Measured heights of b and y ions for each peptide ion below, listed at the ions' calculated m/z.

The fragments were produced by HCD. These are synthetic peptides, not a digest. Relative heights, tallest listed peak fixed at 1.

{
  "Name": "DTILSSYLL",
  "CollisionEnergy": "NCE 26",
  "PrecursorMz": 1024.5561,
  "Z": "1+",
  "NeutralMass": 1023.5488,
  "peakList": [[217.082, 0.08, "b2"], [245.186, 0.13, "y2"], [330.166, 0.90, "b3"], [408.249, 0.05, "y3"], [443.250, 1.00, "b4"], [530.282, 0.47, "b5"], [582.313, 0.13, "y5"], [617.314, 0.18, "b6"], [695.397, 0.13, "y6"], [780.377, 0.53, "b7"], [808.482, 0.03, "y7"], [893.461, 0.42, "b8"]]
}

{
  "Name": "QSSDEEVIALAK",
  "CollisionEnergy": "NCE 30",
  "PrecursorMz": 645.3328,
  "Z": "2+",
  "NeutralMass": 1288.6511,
  "peakList": [[147.113, 0.54, "y1"], [216.098, 0.39, "b2"], [218.150, 0.87, "y2"], [303.130, 0.05, "b3"], [331.234, 0.45, "y3"], [402.271, 1.00, "y4"], [515.355, 0.82, "y5"], [614.424, 0.74, "y6"], [743.466, 0.75, "y7"], [775.310, 0.05, "b7"], [872.509, 0.44, "y8"], [987.536, 0.33, "y9"], [1074.568, 0.51, "y10"], [1143.553, 0.06, "b11"], [1161.600, 0.30, "y11"]]
}

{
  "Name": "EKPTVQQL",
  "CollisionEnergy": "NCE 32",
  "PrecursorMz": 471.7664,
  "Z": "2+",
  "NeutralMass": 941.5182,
  "peakList": [[132.102, 1.00, "y1"], [258.145, 0.30, "b2"], [260.160, 0.43, "y2"], [388.219, 0.07, "y3"], [456.245, 0.15, "b4"], [555.314, 0.37, "b5"], [588.335, 0.07, "y5"], [683.372, 0.37, "b6"], [685.388, 0.42, "y6"], [811.431, 0.15, "b7"]]
}

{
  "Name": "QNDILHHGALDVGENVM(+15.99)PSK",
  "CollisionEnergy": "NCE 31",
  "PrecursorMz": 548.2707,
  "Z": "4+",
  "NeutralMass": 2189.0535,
  "peakList": [[147.113, 0.20, "y1"], [234.145, 0.12, "y2"], [331.198, 1.00, "y3"], [358.136, 0.04, "b3"], [405.535, 0.04, "b11+++"], [478.233, 0.47, "y4"], [493.744, 0.04, "b9++"], [550.286, 0.12, "b10++"], [577.301, 0.24, "y5"], [607.799, 0.96, "b11++"], [657.333, 0.20, "b12++"], [685.844, 0.31, "b13++"], [691.344, 0.55, "y6"], [721.363, 0.04, "b6"], [750.365, 0.16, "b14++"], [807.387, 0.24, "b15++"], [820.387, 0.10, "y7"], [877.408, 0.18, "y8"], [1214.591, 0.04, "b11"]]
}

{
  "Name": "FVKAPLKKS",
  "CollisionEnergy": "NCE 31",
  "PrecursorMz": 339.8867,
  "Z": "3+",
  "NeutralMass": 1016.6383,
  "peakList": [[106.050, 0.12, "y1"], [223.642, 0.02, "b4++"], [234.145, 0.57, "y2"], [247.144, 0.15, "b2"], [272.168, 0.06, "b5++"], [286.692, 0.44, "y5++"], [322.211, 0.10, "y6++"], [362.240, 0.60, "y3"], [375.239, 0.09, "b3"], [386.258, 0.60, "y7++"], [435.792, 0.23, "y8++"], [446.276, 0.44, "b4"], [475.324, 0.17, "y4"], [543.329, 0.05, "b5"], [572.377, 1.00, "y5"], [643.414, 0.77, "y6"], [771.509, 0.08, "y7"]]
}

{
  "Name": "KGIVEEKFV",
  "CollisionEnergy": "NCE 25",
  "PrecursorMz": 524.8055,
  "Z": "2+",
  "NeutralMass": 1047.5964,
  "peakList": [[118.086, 0.06, "y1"], [186.124, 0.02, "b2"], [265.155, 0.57, "y2"], [299.208, 0.09, "b3"], [392.732, 0.04, "b7++"], [393.250, 0.06, "y3"], [398.276, 0.12, "b4"], [466.266, 1.00, "b8++"], [522.292, 0.11, "y4"], [527.319, 0.11, "b5"], [651.335, 0.09, "y5"], [656.361, 0.16, "b6"], [750.403, 0.09, "y6"], [784.456, 0.67, "b7"], [863.487, 0.03, "y7"], [920.509, 0.21, "y8"], [931.525, 0.03, "b8"]]
}

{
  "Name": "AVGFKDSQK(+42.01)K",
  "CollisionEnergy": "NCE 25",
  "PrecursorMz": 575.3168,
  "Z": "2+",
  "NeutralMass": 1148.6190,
  "peakList": [[147.113, 0.12, "y1"], [171.113, 0.15, "b2"], [228.134, 0.07, "b3"], [317.218, 0.09, "y2"], [375.203, 0.09, "b4"], [388.219, 0.04, "y6++"], [461.753, 0.11, "y7++"], [490.264, 1.00, "y8++"], [502.264, 0.03, "b9++"], [532.309, 0.20, "y4"], [539.798, 0.18, "y9++"], [618.325, 0.15, "b6"], [647.336, 0.23, "y5"], [775.431, 0.27, "y6"], [833.415, 0.11, "b8"], [979.521, 0.52, "y8"], [1003.521, 0.20, "b9"]]
}

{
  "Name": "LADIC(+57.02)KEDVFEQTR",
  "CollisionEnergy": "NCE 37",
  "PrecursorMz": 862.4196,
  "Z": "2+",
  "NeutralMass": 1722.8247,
  "peakList": [[175.119, 0.15, "y1"], [185.128, 0.26, "b2"], [276.167, 0.07, "y2"], [300.155, 1.00, "b3"], [404.225, 0.18, "y3"], [413.239, 0.05, "b4"], [533.268, 0.10, "y4"], [573.270, 0.01, "b5"], [576.288, 0.05, "y9++"], [656.304, 0.07, "y10++"], [680.336, 0.24, "y5"], [712.846, 0.02, "y11++"], [770.359, 0.02, "y12++"], [779.405, 0.46, "y6"], [830.408, 0.02, "b7"], [894.432, 0.36, "y7"], [945.435, 0.02, "b8"], [1023.474, 0.51, "y8"], [1044.503, 0.01, "b9"], [1151.569, 0.32, "y9"], [1311.600, 0.32, "y10"], [1424.684, 0.03, "y11"], [1539.711, 0.02, "y12"]]
}